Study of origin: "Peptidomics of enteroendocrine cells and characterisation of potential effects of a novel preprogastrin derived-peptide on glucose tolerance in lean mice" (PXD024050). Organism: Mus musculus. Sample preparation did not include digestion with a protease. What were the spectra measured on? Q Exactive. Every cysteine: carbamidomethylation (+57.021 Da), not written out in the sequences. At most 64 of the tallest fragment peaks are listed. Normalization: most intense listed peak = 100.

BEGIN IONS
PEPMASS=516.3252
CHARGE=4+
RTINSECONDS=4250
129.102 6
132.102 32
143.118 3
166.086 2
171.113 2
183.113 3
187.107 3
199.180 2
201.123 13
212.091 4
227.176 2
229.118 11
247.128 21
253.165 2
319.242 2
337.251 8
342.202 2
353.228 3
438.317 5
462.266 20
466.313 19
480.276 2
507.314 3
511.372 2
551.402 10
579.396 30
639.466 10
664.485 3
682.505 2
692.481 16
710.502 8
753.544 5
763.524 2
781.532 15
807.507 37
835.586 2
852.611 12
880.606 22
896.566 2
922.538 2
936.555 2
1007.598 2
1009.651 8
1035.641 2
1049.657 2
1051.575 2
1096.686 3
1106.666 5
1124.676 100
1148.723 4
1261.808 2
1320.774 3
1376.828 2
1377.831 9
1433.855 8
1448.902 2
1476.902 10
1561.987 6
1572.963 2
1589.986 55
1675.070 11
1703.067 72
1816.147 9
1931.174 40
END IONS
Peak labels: 132.10 y1; 143.12 int(AV-CO); 171.11 int(AV); 199.18 int(LL-CO); 227.18 int(LL); 229.12 y2-H2O; 247.13 y2; 253.17 b2-NH3; 342.20 y3-H2O; 353.23 int(PRV); 466.31 int(PRVL); 511.37 b4; 579.40 int(PRVLL); 639.47 b5; 682.51 a6; 692.48 int(PRVLLL); 710.50 b6; 753.54 a7; 763.52 b7-H2O; 781.53 b7; 852.61 a8; 880.61 b8; 1009.65 b9; 1096.69 a10; 1106.67 b10-H2O; 1124.68 b10; 1377.83 b12; 1448.90 a13; 1476.90 b13; 1561.99 a14; 1572.96 b14-NH3; 1589.99 b14; 1675.07 a15; 1703.07 b15; 1816.15 b16; 1931.17 b17
Peptide call: LRKIKAAVEDPRVLLLDL
ID confidence: high, 99%
Molecular formula: C94H168N26O25 | Theoretical neutral mass: 2061.2674 Da | Precursor mass error: +2.1 ppm | Bonds covered: 13 of 17 | Precursor neutral mass: 2061.272 Da | Residues the ladder does not order: L1-I4, P11-R12